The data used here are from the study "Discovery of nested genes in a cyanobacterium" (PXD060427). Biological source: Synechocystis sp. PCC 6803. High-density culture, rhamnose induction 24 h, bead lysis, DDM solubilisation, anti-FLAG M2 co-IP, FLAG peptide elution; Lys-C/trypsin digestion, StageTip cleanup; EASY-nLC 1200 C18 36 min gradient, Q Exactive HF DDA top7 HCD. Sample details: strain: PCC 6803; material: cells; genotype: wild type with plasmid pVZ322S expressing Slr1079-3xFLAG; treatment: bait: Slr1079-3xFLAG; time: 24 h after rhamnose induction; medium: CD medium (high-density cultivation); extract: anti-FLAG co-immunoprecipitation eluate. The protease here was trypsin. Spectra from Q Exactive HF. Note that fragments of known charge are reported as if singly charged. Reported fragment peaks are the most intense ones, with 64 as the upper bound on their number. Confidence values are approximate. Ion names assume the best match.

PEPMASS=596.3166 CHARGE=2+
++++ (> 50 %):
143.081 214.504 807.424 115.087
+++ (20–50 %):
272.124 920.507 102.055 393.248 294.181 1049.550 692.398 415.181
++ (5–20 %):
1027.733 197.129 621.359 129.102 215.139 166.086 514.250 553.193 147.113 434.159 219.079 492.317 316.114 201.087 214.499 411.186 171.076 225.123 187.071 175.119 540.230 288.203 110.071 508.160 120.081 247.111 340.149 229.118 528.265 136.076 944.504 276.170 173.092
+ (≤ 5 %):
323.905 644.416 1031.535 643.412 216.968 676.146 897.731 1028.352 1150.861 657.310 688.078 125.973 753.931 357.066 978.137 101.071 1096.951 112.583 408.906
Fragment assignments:
y1 +K 147.113
y2 +F 294.181
y3 +V 393.248
y4 +V 492.317
y5 +E 621.359
y6 +A 692.398
y7 +D 807.424
y8 +I 920.507
y9 +E 1049.550
b2 +AA 143.081
b3 +E 272.124
y1-H2O 129.102
y2-H2O 276.170
y9-H2O 1031.535
a2 115.087
int. AE-CO 173.092
int. DA 187.071
int. AE 201.087
int. ID 229.118
int. DAE 316.114
int. DAEV 415.181
imm(E) 102.055
imm(F) 120.081
Sequence: AAEIDAEVVFK
Chance of being right: 0.99
Formula: C54H86N12O18
Monoisotopic mass: 1190.6183 Da
Matched intensity: 62%
Bond coverage: 9 of 10
Protein match: Uridylate kinase (pyrH, P74457)
Position in protein: 167-177
Order not fixed by the main ion series: none